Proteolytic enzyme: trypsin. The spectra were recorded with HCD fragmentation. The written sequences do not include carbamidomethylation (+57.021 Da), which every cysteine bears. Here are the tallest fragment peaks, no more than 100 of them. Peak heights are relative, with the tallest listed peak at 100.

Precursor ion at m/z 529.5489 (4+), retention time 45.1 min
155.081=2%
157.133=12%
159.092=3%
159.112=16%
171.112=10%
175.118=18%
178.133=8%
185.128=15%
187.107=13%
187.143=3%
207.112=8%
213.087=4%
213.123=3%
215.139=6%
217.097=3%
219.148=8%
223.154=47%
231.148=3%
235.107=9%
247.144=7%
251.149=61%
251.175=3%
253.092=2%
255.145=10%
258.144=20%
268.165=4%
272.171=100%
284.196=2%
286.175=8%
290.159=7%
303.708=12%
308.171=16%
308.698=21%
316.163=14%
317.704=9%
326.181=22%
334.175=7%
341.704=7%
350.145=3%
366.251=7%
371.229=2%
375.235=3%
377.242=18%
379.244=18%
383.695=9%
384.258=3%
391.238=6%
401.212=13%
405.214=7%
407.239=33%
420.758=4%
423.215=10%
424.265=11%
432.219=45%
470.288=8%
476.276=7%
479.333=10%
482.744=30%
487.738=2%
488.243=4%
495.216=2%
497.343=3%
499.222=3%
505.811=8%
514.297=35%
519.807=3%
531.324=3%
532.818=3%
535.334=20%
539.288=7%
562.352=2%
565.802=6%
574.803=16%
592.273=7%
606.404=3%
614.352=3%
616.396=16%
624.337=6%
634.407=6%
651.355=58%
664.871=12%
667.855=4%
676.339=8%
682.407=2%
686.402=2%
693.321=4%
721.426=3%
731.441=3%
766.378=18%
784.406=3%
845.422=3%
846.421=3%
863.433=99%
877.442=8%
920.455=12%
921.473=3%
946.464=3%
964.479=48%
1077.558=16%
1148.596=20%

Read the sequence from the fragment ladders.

Precursor m/z 529.5489, charge 4+, neutral mass 2114.166 Da.

From the C-terminus, the y series, with water plus one proton (19.018) as its origin:
y1 175.118: +156.100 = R
y2 272.171: +97.053 = P
y3 401.212: +129.041 = E
y4 514.297: +113.085 = L/I
y5 651.355: +137.058 = H
y6 766.378: +115.023 = D
y7 863.433: +97.055 = P
y8 964.479: +101.046 = T
y9 1077.558: +113.079 = L/I
y10 1148.596: +71.038 = A
Delta mass, final y ion to intact peptide (MH+): 966.58 = unidentified residues

b-ion ladder, read starting at the N-terminus, from a single proton (1.007):
b2 251.149: +250.142 = a gap that fits H + L/I (order open)
b3 308.171: +57.022 = G
b4 407.239: +99.068 = V
b5 535.334: +128.095 = K
b6 634.407: +99.073 = V

Joining the ladders at b 634.407 and y 1148.596: 333.18 = unidentified residues

Reading, N- to C-terminus: <250.142>GVKV<333.18>ALTPDHLEPR (unresolved stretches are given as masses). I and L are not distinguished.

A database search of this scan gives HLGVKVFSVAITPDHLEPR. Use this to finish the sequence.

HL weighs 250.143, for the gap of 250.142.
FSV weighs 333.169, for the gap of 333.18.
Its calculated mass is 2114.164 Da, and the precursor gives 2114.166.

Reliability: high, 99%
What each peak is: y2 (272.171), y7 (863.433), b2 (251.149), y5 (651.355), y8 (964.479), a2 (223.154), y7++ (432.219), y4 (514.297), b4 (407.239), y8++ (482.744), y5++ (326.181), b6-H2O++ (308.698), internal-SVA (258.144), b5 (535.334), y10 (1148.596), y1 (175.118), a4 (379.244), y6 (766.378), internal-SV-CO (159.112), y9 (1077.558), b3 (308.171), y10++ (574.803), b6-H2O (616.396), internal-AI (185.128), internal-VFS-H2O (316.163), internal-SV (187.107), y3 (401.212), internal-AI-CO (157.133), internal-LG (171.112), y2-NH3 (255.145), y7-H2O++ (423.215), b6++ (317.704), internal-FS (235.107), y6++ (383.695), internal-VF-CO (219.148), internal-AIT (286.175), internal-FS-CO (207.112), internal-FSVA (405.214), internal-PDHLE (592.273), y9++ (539.288), internal-VF (247.144), b3-H2O (290.159), internal-VFS (334.175), y11++ (624.337), internal-IT (215.139), b7++ (391.238), b6 (634.407), y10-H2O++ (565.802), internal-AIT-H2O (268.165), internal-PD (213.087), y12++ (667.855), internal-GVKV (384.258), internal-IT-CO (187.143), a6 (606.404), internal-FS-H2O (217.097), internal-KVF (375.235), internal-PDH (350.145), y7-H2O (845.422), y8-H2O (946.464), b10++ (519.807), internal-SVAI (371.229), internal-DH (253.092), internal-DHLE (495.216), internal-VAI (284.196)